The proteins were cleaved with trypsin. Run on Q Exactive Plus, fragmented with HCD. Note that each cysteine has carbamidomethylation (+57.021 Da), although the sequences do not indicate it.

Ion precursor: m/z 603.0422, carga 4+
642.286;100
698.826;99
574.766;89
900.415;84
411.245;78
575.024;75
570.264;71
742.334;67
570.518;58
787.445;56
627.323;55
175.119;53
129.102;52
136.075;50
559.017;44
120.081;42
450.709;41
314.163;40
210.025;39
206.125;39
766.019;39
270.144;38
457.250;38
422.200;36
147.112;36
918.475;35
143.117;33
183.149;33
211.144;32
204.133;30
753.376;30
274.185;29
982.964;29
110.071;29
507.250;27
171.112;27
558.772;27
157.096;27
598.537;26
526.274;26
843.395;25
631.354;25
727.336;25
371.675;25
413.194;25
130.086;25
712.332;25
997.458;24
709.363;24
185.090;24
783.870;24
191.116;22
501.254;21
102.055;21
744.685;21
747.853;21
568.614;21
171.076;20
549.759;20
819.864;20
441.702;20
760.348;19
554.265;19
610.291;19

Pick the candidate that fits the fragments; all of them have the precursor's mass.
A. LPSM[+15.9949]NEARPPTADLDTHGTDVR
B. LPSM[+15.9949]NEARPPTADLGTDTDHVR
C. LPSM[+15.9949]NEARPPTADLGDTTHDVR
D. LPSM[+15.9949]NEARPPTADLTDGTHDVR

Answer: B (LPSM[+15.9949]NEARPPTADLGTDTDHVR). Matching the b and y ions to the spectrum gives 10 for A, 20 for B, 16 for C and 13 for D.

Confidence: confident
Assignments: 175.12 -> y1 | 274.19 -> y2 | 411.25 -> y3 | 206.13 -> y3++ | 526.27 -> y4 | 627.32 -> y5 | 314.16 -> y5++ | 742.33 -> y6 | 371.68 -> y6++ | 843.40 -> y7 | 422.20 -> y7++ | 900.42 -> y8 | 450.71 -> y8++ | 507.25 -> y9++ | 747.85 -> y14++ | 982.96 -> y18++ | 766.02 -> y21+++ | 574.77 -> y21++++ | 211.14 -> b2 | 698.83 -> b13++ | 783.87 -> b15++ | 610.29 -> y5-NH3 | 413.19 -> y7-H2O++ | 441.70 -> y8-H2O++ | 642.29 -> y12-NH3++ | 183.15 -> a2 | 598.54 -> parent-H2O++++ | 143.12 -> int(LG-CO) | 157.10 -> int(PS-CO) | 171.11 -> int(LG) | 185.09 -> int(PS) | 270.14 -> int(PTA) | 102.06 -> immonium E | 110.07 -> immonium H